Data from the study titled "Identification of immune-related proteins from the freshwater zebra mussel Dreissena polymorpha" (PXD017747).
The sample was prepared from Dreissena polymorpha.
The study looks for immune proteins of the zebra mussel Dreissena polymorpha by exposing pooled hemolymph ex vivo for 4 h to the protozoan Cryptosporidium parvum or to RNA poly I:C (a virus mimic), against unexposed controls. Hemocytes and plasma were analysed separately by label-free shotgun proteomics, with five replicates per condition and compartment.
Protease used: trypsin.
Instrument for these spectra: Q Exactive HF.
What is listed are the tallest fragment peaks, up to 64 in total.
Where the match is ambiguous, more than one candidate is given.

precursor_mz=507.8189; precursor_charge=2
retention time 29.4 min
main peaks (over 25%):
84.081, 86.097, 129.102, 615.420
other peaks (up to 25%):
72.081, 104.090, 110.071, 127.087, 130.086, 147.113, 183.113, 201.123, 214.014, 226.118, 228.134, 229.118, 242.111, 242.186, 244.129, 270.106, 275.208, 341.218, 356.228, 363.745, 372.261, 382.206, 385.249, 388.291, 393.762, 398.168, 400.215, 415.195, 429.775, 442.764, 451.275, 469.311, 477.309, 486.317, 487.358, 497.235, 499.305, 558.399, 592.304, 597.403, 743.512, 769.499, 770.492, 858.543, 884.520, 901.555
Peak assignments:
ion	m/z
imm V	72.081
imm K-NH3	84.081
imm L/I	86.097
y1-H2O	129.102
y1-NH3	130.086
y1	147.113
a2	201.123
internal GAV	228.134
b2	229.118
internal LK	242.186
y2	275.208
internal GAVL	341.218
b3-H2O	382.206
y7-NH3 2+	385.249
y3	388.291
y7 2+	393.762
b3	400.215
internal DK[+43.0058]GA	415.195
y8-NH3 2+	442.764
y8 2+	451.275
y4	487.358
precursor-NH3 2+	499.305
y5	558.399
y6	615.420
y7-NH3	769.499
y8-NH3	884.520
y8	901.555
Proposed peptide: IDK[+43.0058]GAVLKK
Estimated confidence: leaning, 80%
Competing matches: [+43.0058]-IDKGAVLKK, doubtful, 5%
Measured neutral mass: 1013.623 Da